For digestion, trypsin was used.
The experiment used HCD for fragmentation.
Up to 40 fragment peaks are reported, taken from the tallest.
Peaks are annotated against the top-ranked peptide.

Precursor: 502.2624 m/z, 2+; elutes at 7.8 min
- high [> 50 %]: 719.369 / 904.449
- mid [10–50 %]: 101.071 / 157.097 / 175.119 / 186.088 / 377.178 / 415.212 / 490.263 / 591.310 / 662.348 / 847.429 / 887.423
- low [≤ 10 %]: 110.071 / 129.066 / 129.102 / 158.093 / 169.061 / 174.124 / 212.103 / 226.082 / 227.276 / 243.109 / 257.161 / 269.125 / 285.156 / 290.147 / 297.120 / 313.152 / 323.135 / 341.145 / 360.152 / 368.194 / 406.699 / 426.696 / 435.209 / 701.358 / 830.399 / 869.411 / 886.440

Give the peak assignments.
175.119: y1 +R
290.147: y2 +D
377.178: y3 +S
490.263: y4 +I
591.310: y5 +T
662.348: y6 +A
719.369: y7 +G
847.429: y8 +Q
904.449: y9 +G
157.097: b2 +VG
285.156: b3 +Q
158.093: y1-NH3
360.152: y3-NH3
701.358: y7-H2O
830.399: y8-NH3
415.212: y8-H2O^2+
886.440: y9-H2O
887.423: y9-NH3
129.102: a2
257.161: a3
129.066: int GA
186.088: int GQ
243.109: int GQG
101.071: immonium Q

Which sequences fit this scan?
* VGQGATISDR - 99%